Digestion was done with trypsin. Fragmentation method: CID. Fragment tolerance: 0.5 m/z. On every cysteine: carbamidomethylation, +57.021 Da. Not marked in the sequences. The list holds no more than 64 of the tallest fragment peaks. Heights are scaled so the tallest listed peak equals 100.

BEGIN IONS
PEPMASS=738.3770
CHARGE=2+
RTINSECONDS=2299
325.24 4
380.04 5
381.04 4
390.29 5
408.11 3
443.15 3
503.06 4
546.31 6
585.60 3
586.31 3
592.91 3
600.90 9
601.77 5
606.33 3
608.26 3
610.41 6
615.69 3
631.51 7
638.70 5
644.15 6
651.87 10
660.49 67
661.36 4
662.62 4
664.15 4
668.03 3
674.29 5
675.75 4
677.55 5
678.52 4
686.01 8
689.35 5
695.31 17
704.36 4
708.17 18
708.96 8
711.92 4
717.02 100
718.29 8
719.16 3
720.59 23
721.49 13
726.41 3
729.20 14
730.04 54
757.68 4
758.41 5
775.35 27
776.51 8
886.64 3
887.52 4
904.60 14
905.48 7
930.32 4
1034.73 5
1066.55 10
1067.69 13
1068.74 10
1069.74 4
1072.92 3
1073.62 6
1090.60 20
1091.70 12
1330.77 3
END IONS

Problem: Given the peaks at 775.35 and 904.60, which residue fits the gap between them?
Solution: The residue mass of glutamate (E) is 129.04, which matches the gap of 129.25.

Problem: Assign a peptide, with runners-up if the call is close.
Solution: [Carbamyl]-ITQGEEGSQIRSK
Chance of being right: 90%
Runners-up: nothing close

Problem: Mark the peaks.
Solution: {"y3+": 390.29, "b4+": 443.15, "y11-H2O++": 600.90, "y5+": 631.51, "y12++": 660.49, "y6+": 718.29, "y6+ isotope": 719.16, "precursor-H2O++": 729.20, "y7+": 775.35, "y7+ isotope": 776.51, "y8-H2O+": 886.64, "y8-NH3+": 887.52, "y8+": 904.60, "y8+ isotope": 905.48, "y10-NH3+": 1073.62, "y10+": 1090.60, "y10+ isotope": 1091.70}

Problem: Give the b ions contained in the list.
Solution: b4.

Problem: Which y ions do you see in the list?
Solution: y3, y5, y6, y7, y8, y10 and y12.